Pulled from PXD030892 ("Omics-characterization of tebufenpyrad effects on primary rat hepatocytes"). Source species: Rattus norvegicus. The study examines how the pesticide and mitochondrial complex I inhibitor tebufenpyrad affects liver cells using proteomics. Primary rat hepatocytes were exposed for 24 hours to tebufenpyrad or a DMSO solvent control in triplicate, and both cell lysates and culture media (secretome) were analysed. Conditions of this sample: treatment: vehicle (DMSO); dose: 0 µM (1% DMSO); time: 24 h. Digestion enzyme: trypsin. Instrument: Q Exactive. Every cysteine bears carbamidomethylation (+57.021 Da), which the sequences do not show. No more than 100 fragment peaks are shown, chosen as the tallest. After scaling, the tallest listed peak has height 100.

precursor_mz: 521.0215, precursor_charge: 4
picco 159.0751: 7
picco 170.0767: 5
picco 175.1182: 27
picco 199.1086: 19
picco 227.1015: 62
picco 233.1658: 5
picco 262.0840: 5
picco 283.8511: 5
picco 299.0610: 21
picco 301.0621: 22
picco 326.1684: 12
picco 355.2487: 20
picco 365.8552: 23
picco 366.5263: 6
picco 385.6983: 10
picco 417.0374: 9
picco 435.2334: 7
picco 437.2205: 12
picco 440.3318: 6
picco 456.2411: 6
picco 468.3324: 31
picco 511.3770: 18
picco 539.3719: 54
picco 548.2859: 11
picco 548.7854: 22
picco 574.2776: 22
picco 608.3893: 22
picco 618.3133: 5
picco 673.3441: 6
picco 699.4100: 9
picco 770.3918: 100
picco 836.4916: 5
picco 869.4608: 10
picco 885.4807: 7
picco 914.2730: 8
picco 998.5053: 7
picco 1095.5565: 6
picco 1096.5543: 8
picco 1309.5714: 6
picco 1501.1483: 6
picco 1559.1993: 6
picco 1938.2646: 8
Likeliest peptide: RVVIACEGTPEVPVHFDR 99%
PTMs: only the fixed ones
Chemical formula: C91H145N27O27S
Share of listed intensity explained: 69%
Bonds covered: 12 of 17
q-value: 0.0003
Organism: Rattus norvegicus
Neutral mass: 2080.057 Da
Ions assigned:
175.1182 → y_1
437.2205 → y_3
574.2776 → y_4
673.3441 → y_5
770.3918 → y_6
385.6983 → y_6++
869.4608 → y_7
435.2334 → y_7++
998.5053 → y_8
1095.5565 → y_9
548.2859 → y_9++
365.8552 → y_9+++
355.2487 → b_3
468.3324 → b_4
539.3719 → b_5
699.4100 → b_6
618.3133 → y_11-H2O++
440.3318 → a_4
159.0751 → internal-GT
199.1086 → internal-TP
227.1015 → internal-PE
1096.5543 → y_9 13C